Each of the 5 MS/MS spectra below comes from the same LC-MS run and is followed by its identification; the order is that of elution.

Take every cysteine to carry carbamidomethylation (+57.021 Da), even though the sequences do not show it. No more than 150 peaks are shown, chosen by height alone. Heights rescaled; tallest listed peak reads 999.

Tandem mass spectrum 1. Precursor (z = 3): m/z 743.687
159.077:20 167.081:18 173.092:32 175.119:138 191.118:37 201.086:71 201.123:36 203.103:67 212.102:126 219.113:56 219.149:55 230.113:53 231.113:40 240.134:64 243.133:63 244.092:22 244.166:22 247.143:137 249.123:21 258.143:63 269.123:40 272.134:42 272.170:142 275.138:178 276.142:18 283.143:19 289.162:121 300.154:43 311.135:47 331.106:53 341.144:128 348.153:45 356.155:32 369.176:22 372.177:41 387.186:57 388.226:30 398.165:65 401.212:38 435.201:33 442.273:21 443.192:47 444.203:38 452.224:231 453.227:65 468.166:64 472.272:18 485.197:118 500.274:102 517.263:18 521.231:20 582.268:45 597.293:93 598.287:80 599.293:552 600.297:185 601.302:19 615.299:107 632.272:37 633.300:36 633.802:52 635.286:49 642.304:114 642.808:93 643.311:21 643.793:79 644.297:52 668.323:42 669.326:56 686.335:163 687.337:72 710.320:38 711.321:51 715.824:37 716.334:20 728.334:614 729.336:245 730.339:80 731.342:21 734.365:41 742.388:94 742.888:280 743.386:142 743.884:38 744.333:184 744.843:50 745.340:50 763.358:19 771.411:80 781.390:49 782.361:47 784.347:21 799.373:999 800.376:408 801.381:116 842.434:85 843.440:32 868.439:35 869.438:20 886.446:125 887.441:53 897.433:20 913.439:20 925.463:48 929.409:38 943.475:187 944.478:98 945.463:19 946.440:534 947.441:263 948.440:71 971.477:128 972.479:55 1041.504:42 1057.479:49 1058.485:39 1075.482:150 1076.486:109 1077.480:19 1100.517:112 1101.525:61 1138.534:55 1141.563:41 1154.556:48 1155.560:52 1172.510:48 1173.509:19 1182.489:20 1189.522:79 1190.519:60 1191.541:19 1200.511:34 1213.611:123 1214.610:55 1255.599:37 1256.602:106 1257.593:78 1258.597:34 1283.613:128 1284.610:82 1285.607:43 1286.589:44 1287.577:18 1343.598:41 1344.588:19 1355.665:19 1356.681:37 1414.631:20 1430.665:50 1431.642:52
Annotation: 175.12: y1, 289.16: y2, 452.22: y3, 599.29: y4, 300.15: y4 2+, 728.33: y5, 799.37: y6, 946.44: y7, 1075.48: y8, 1189.52: y9, 1286.59: y10, 643.79: y10 2+, 1343.60: y11, 715.82: y12 2+, 258.14: b2, 387.19: b3, 500.27: b4, 615.30: b5, 686.34: b6, 886.45: b8, 943.48: b9, 1154.56: b11, 1283.61: b12, 642.30: b12 2+, 1430.67: b13, 272.13: y2-NH3, 435.20: y3-NH3, 582.27: y4-NH3, 710.32: y5-H2O, 356.16: y5-NH3 2+, 929.41: y7-NH3, 1057.48: y8-H2O, 1172.51: y9-NH3, 635.29: y10-NH3 2+, 763.36: y13-H2O 2+, 240.13: b2-H2O, 369.18: b3-H2O, 597.29: b5-H2O, 668.32: b6-H2O, 868.44: b8-H2O, 925.46: b9-H2O, 633.30: b12-H2O 2+, 633.80: b12-NH3 2+, 472.27: a4, 173.09: AE-CO internal, 191.12: FA-CO internal, 201.09: AE internal, 201.12: IS internal, 212.10: PN internal, 219.11: FA internal, 243.13: EL internal, 244.09: NE internal, 269.12: GPN internal, 341.14: PNE internal, 348.15: EFA internal, 372.18: EEL internal, 398.17: GPNE internal, 453.23: y3 isotope, 600.30: y4 isotope, 601.30: y4 2nd isotope, 642.81: b12 2+ isotope, 643.31: b12 2+ 2nd isotope, 644.30: y10 2+ isotope, 687.34: b6 isotope, 729.34: y5 isotope, 730.34: y5 2nd isotope, 731.34: y5 3rd isotope, 800.38: y6 isotope, 801.38: y6 2nd isotope, 869.44: b8-H2O isotope, 944.48: b9 isotope, 947.44: y7 isotope, 948.44: y7 2nd isotope, 1058.49: y8-H2O isotope, 1076.49: y8 isotope, 1077.48: y8 2nd isotope, 1155.56: b11 isotope, 1173.51: y9-NH3 isotope, 1190.52: y9 isotope, 1284.61: b12 isotope, 1285.61: b12 2nd isotope
Rank 1: KEELN[+0.9840]AISGPNEFAEFYNR
Conf.: near certain
Runners-up: none close

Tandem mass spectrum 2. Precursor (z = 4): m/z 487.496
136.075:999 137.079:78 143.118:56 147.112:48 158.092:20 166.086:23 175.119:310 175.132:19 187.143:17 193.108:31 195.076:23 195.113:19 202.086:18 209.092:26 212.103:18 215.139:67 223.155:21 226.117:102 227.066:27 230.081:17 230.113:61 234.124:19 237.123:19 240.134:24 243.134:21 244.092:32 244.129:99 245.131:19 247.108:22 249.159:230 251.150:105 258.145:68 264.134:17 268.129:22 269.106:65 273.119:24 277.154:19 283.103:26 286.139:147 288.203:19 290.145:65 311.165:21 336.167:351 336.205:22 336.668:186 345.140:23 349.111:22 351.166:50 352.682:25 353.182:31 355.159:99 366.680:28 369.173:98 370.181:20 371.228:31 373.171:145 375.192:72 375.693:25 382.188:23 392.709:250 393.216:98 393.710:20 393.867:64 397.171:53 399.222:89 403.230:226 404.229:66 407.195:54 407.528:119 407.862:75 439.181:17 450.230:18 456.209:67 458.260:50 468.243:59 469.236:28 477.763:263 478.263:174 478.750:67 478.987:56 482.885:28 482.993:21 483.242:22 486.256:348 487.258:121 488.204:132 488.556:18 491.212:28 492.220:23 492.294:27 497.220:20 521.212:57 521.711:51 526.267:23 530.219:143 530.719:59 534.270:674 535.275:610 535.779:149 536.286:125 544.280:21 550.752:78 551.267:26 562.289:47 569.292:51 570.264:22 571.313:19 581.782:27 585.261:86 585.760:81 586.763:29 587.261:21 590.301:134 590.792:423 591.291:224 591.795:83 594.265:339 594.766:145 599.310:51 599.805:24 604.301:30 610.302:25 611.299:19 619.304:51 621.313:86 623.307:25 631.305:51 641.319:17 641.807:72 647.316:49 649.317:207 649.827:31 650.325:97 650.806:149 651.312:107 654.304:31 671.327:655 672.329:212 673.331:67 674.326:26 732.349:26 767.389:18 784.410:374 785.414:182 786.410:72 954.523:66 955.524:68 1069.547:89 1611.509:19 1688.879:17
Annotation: 175.12: y1, 290.15: y2, 403.23: y3, 534.27: y4, 671.33: y5, 336.17: y5 2+, 784.41: y6, 392.71: y6 2+, 954.52: y8, 477.76: y8 2+, 1069.55: y9, 599.31: y10 2+, 649.83: y11 2+, 244.13: b2, 373.17: b3, 649.32: b5, 158.09: y1-NH3, 273.12: y2-NH3, 654.30: y5-NH3, 767.39: y6-NH3, 526.27: y9-H2O 2+, 590.30: y10-H2O 2+, 590.79: y10-NH3 2+, 641.32: y11-NH3 2+, 226.12: b2-H2O, 355.16: b3-H2O, 468.24: b4-H2O, 631.31: b5-H2O, 732.35: b6-H2O, 366.68: b6-H2O 2+, 482.99: parent-H2O 4+, 483.24: parent-NH3 4+, 212.10: TQ-H2O internal, 215.14: EL-CO internal, 223.16: LH-CO internal, 230.11: TQ internal, 240.13: KE-H2O internal, 243.13: EL internal, 244.09: QN[+0.9840] internal, 245.13: ML internal, 249.16: LY-CO internal, 251.15: LH internal, 258.15: KE internal, 269.11: HM internal, 277.15: LY internal, 286.14: N[+0.9840]GI internal, 345.14: TQN[+0.9840] internal, 371.23: KEL internal, 382.19: LHM internal, 399.22: N[+0.9840]GIL internal, 497.22: HMLD internal, 136.08: imm. Y, 137.08: imm. Y isotope, 336.67: y5 2+ isotope, 404.23: y3 isotope, 478.26: y8 2+ isotope, 591.29: y10-NH3 2+ isotope, 591.80: y10-NH3 2+ 2nd isotope, 650.33: b5 isotope, 672.33: y5 isotope, 673.33: y5 2nd isotope, 785.41: y6 isotope, 786.41: y6 2nd isotope, 955.52: y8 isotope
Rank 1: DKELYTQN[+0.9840]GILHMLDR
Conf.: near certain
Runners-up: none close

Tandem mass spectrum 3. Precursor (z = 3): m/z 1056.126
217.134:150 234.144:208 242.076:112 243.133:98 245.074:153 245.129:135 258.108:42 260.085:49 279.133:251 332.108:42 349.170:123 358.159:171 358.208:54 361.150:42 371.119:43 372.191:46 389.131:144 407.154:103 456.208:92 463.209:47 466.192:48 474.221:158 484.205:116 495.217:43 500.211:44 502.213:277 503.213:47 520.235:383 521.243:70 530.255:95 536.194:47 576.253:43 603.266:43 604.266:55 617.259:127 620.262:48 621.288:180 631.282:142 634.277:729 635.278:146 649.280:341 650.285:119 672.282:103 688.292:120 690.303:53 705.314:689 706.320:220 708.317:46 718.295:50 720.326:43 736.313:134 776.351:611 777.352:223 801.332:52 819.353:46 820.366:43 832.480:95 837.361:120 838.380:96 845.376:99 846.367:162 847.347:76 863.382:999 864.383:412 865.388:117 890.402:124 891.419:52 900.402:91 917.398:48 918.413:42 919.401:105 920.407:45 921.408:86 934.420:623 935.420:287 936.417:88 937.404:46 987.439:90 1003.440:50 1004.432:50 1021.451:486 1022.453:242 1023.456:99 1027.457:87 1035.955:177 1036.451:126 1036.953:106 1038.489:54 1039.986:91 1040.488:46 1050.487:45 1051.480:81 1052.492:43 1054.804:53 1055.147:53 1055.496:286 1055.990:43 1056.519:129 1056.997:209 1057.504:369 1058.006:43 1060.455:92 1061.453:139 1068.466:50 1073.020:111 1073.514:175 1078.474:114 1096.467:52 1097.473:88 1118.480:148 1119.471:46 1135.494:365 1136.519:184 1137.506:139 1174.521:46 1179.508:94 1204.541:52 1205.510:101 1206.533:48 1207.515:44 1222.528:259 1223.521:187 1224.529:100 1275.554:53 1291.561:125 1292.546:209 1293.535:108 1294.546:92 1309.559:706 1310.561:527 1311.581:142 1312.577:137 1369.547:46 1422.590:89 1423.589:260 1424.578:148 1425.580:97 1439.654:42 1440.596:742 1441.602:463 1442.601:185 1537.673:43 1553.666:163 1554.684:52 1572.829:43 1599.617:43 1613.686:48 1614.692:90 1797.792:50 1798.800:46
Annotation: 234.14: y2, 349.17: y3, 463.21: y4, 520.24: y5, 634.28: y6, 705.31: y7, 776.35: y8, 863.38: y9, 934.42: y10, 1021.45: y11, 1135.49: y12, 1222.53: y13, 1309.56: y14, 1440.60: y15, 1797.79: y18, 1035.96: y21 2+, 260.09: b3, 389.13: b4, 502.21: b5, 649.28: b6, 736.31: b7, 837.36: b8, 1096.47: b10, 1369.55: b13, 1613.69: b15, 688.29: y7-NH3, 845.38: y9-H2O, 917.40: y10-NH3, 1003.44: y11-H2O, 1422.59: y15-H2O, 890.40: y18-H2O 2+, 919.40: y19-NH3 2+, 1207.52: y24-NH3 2+, 242.08: b3-H2O, 371.12: b4-H2O, 484.21: b5-H2O, 819.35: b8-H2O, 474.22: a5, 621.29: a6, 708.32: a7, 1068.47: a10, 217.13: PF-CO internal, 243.13: EL internal, 245.07: DE internal, 245.13: PF internal, 332.11: SDE internal, 358.16: DEL internal, 358.21: PFI internal, 361.15: TCV internal, 503.21: b5 isotope, 521.24: y5 isotope, 635.28: y6 isotope, 650.29: b6 isotope, 706.32: y7 isotope, 777.35: y8 isotope, 864.38: y9 isotope, 865.39: y9 2nd isotope, 935.42: y10 isotope, 936.42: y10 2nd isotope, 1022.45: y11 isotope, 1023.46: y11 2nd isotope, 1036.45: y21 2+ isotope, 1036.95: y21 2+ 2nd isotope, 1223.52: y13 isotope, 1224.53: y13 2nd isotope, 1310.56: y14 isotope, 1441.60: y15 isotope, 1442.60: y15 2nd isotope, 1614.69: b15 isotope, 1798.80: y18 isotope
Rank 1: GSDELFSTCVTN[+0.9840]GPFIMSSNSASAANGNDSK
Conf.: near certain
Runners-up: none close

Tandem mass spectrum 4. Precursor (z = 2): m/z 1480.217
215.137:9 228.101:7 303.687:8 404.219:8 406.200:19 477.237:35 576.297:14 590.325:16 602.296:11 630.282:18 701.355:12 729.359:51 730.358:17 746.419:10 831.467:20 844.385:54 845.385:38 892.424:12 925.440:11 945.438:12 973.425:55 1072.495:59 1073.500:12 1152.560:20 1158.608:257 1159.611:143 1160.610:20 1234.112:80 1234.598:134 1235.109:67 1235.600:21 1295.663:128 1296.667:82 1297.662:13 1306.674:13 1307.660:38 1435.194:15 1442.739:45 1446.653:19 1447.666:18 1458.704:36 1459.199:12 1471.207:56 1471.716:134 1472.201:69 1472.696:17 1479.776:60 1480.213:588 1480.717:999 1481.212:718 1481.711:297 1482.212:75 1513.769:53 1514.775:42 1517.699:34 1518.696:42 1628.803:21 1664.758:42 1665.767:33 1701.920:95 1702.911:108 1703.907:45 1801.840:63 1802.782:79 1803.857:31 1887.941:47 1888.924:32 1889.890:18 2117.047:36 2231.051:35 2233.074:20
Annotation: 406.20: y4, 477.24: y5, 590.33: y6, 831.47: y8, 1158.61: y11, 1295.66: y12, 1442.74: y13, 1513.77: y14, 1887.94: y17, 2231.05: y20, 1234.11: y22 2+, 215.14: b2, 630.28: b5, 729.36: b6, 844.39: b7, 973.43: b8, 1072.50: b9, 1446.65: b12, 1517.70: b13, 1664.76: b14, 1801.84: b15, 892.42: b15-H2O 2+, 602.30: a5, 701.36: a6, 1471.21: parent-H2O 2+, 1471.72: parent-NH3 2+, 1480.21: parent 2+, 730.36: b6 isotope, 845.39: b7 isotope, 1073.50: b9 isotope, 1159.61: y11 isotope, 1160.61: y11 2nd isotope, 1296.67: y12 isotope, 1297.66: y12 2nd isotope, 1447.67: b12 isotope, 1480.72: parent 2+ isotope, 1481.21: parent 2+ 2nd isotope, 1481.71: parent 2+ 3rd isotope, 1514.78: y14 isotope, 1518.70: b13 isotope, 1665.77: b14 isotope
Rank 1: TLYDHVDEVTCLAFHPTEQILASGSR
Conf.: near certain
Runners-up: none close

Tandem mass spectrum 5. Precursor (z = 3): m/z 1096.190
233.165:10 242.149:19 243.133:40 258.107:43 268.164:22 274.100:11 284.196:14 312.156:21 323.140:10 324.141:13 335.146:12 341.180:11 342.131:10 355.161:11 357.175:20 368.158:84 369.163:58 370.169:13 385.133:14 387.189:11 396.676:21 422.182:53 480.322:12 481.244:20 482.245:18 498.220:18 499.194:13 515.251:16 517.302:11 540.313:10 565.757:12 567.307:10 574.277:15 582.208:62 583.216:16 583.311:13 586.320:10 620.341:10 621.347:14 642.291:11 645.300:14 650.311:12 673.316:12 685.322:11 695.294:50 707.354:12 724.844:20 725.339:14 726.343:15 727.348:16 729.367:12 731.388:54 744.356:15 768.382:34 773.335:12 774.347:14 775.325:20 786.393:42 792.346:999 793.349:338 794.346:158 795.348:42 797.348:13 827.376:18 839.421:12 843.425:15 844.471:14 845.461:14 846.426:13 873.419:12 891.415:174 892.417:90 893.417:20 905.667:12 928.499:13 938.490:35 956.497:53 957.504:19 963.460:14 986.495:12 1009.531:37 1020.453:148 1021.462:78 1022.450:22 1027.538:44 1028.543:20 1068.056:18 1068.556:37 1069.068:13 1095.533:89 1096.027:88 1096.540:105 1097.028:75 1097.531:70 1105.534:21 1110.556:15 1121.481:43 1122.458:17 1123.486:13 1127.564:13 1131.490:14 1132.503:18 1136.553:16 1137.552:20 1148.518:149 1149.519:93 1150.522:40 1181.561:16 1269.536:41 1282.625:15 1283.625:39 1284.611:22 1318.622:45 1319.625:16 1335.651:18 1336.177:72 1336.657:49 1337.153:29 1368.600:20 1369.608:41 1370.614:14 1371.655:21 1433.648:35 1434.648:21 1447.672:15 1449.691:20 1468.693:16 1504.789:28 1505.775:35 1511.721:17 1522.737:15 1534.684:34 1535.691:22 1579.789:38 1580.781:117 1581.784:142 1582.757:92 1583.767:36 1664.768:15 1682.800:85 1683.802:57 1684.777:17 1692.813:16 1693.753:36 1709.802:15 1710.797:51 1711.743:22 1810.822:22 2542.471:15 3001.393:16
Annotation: 335.15: y2, 422.18: y3, 582.21: y4, 695.29: y5, 792.35: y6, 396.68: y6 2+, 891.42: y7, 1020.45: y8, 1148.52: y9, 1318.62: y11, 1433.65: y12, 1534.68: y13, 284.20: b3, 586.32: b6, 786.39: b8, 843.43: b9, 956.50: b10, 1027.54: b11, 774.35: y6-H2O, 775.33: y6-NH3, 1131.49: y9-NH3, 565.76: y9-H2O 2+, 768.38: b8-H2O, 938.49: b10-H2O, 1009.53: b11-H2O, 1181.56: b13-H2O, 242.15: LQ internal, 243.13: LE internal, 258.11: QE internal, 274.10: TDG internal, 312.16: PDV internal, 357.18: QEV internal, 385.13: N[+0.9840]GPD internal, 387.19: TDGL internal, 583.22: y4 isotope, 793.35: y6 isotope, 794.35: y6 2nd isotope, 795.35: y6 3rd isotope, 892.42: y7 isotope, 893.42: y7 2nd isotope, 957.50: b10 isotope, 1021.46: y8 isotope, 1028.54: b11 isotope, 1149.52: y9 isotope, 1150.52: y9 2nd isotope, 1319.63: y11 isotope, 1434.65: y12 isotope, 1535.69: y13 isotope
Rank 1: GILSSQAEGLAN[+0.9840]GPDVLETDGLQEVPLCSCR
Conf.: near certain
Runners-up: none close

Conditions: This sample is of Homo sapiens origin. Sample conditions: strain: K562; treatment: none (nuclear proteome); extract: nuclear extract, FASP digest; method: label-free, SAX fractionation; fraction: SAX pH 3. Enzyme used for proteolysis: trypsin. Note that fragmentation was by HCD.